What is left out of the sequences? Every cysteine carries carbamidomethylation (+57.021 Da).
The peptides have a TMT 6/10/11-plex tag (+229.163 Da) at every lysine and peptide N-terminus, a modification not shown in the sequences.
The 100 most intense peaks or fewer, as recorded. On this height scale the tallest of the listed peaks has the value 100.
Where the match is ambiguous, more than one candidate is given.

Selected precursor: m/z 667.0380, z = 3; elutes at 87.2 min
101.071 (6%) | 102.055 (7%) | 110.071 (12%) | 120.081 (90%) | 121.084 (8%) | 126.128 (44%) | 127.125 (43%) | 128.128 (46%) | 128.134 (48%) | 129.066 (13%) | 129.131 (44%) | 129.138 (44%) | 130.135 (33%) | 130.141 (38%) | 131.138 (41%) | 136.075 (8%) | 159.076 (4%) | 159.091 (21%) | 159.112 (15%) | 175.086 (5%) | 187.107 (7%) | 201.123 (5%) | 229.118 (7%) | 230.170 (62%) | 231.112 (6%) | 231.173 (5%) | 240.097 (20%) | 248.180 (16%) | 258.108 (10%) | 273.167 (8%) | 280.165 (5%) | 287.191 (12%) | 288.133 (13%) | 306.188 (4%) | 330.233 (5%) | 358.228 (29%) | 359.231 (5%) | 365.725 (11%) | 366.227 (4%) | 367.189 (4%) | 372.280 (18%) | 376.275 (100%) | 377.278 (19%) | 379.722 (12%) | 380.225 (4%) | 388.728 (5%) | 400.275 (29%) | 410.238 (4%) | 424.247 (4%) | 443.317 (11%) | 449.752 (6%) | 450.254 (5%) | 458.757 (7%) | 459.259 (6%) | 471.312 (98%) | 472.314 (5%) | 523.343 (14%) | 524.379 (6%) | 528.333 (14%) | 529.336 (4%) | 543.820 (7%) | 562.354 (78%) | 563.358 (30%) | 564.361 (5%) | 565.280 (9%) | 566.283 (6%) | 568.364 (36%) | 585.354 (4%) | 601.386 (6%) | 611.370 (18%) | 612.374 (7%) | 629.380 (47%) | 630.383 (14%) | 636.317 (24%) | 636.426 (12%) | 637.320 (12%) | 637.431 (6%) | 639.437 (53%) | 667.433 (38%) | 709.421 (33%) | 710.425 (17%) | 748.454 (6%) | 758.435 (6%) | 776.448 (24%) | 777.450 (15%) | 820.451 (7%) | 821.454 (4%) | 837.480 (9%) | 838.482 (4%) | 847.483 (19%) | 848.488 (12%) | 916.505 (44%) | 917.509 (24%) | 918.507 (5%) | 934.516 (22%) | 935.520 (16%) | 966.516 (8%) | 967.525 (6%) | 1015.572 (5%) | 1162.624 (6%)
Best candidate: QIGTFASVEQFWK
Confidence in the match: 99%
Modified residues: only the fixed ones
Formula: C89[13C]8H145N19[15N]2O24
Calculated mass: 1998.0980 Da
Precursor mass error: -2.9 ppm
Explained intensity: 77%
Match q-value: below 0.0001
Species: Mus musculus
Order not fixed by the main ion series: none
Annotation:
y1 376.275
b2 471.312
immonium F 120.081
y2 562.354
cleaved tag 230.170
reporter 128.134
b4 629.380
reporter 128.128
b7-H2O 916.505
reporter 126.128
reporter 129.138
reporter 129.131
reporter 127.125
reporter 131.138
reporter 130.141
reporter 130.135
y3 709.421
y2 isotope 563.358
b1 358.228
b7-H2O isotope 917.509
b5 776.448
b7 934.516
immonium W 159.091
internal-EQ-H2O 240.097
b6 847.483
y1 isotope 377.278
b4-H2O 611.370
y3 isotope 710.425
b7 isotope 935.520
internal-SV-CO 159.112
b5 isotope 777.450
b3 528.333
b4 isotope 630.383
b6 isotope 848.488
a2 443.317
internal-EQ 258.108
y4 837.480
immonium F isotope 121.084
y5 966.516
y2-NH3++ 273.167
internal-VE 229.118
b4-H2O isotope 612.374
internal-SV 187.107
immonium E 102.055
y4-NH3 820.451
a4 601.386
immonium Q 101.071
b9 1162.624
y5 isotope 967.525
b5-H2O 758.435
a5 748.454
b8-H2O 1015.572
y2 2nd isotope 564.361
a1 330.233
b2 isotope 472.314
internal-VE-CO 201.123
b7-H2O 2nd isotope 918.507
cleaved tag isotope 231.173
b1 isotope 359.231
y4 isotope 838.482
y4-NH3 isotope 821.454
b3 isotope 529.336
internal-GT 159.076

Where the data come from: Sample: Mus musculus. Sample conditions: material: CD4+ T cell blasts; extract: streptavidin affinity purification; mixed: p110δ-AviTag vs control pull-down, unstimulated vs TCR-stimulated. Protease for the digest: trypsin. Acquisition: HCD on Q Exactive Plus.